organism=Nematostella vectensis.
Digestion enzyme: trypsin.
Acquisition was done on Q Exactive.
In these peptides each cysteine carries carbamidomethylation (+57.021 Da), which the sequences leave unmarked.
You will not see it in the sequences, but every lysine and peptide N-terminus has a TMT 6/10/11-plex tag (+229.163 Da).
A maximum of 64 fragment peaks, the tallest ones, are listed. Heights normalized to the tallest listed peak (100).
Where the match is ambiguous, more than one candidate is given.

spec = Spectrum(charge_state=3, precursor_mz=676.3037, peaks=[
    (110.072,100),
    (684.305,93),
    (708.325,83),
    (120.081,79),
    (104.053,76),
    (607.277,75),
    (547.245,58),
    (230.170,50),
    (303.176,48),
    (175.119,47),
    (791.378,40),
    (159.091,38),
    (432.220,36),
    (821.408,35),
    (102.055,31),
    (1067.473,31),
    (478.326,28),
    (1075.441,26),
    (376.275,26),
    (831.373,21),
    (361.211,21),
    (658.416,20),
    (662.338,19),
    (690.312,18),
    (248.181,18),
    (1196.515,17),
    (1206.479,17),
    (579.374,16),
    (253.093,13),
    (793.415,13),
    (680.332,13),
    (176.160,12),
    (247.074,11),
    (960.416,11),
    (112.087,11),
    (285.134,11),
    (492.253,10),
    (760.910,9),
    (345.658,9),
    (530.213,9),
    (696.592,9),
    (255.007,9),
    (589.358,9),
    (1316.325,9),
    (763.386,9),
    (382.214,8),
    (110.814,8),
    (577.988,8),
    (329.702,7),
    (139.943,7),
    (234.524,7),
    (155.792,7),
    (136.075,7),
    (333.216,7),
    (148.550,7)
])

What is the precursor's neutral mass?
That works out to 2025.889 Da: (m/z − 1.00728) × 3.

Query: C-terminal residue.
The residue is arginine (R).

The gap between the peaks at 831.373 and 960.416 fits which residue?
The residue mass of glutamate (E) is 129.043, which matches the gap of 129.043.

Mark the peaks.
175.119 = y1+; 303.176 = y2+; 432.220 = y3+; 547.245 = y4+; 684.305 = y5+; 831.373 = y6+; 960.416 = y7+; 1075.441 = y8+; 1206.479 = y9+; 361.211 = b1+; 492.253 = b2+; 607.277 = b3+; 708.325 = b4+; 821.408 = b5+; 1067.473 = b7+; 1196.515 = b8+; 690.312 = b4-H2O+; 333.216 = a1+; 680.332 = a4+; 793.415 = a5+; 247.074 = internal MD; 253.093 = internal HD; 285.134 = internal FH; 102.055 = imm. E; 104.053 = imm. M; 110.072 = imm. H; 112.087 = imm. R-NH3; 120.081 = imm. F; 230.170 = whole tag

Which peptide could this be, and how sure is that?
1. MMDTLMDEFHDEQR: secure

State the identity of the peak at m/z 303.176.
It is y2+ at m/z 303.176: the last 2 residues (QR), charge 1+.

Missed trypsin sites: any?
No site was missed.

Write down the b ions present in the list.
b1, b2, b3, b4, b5, b7 and b8.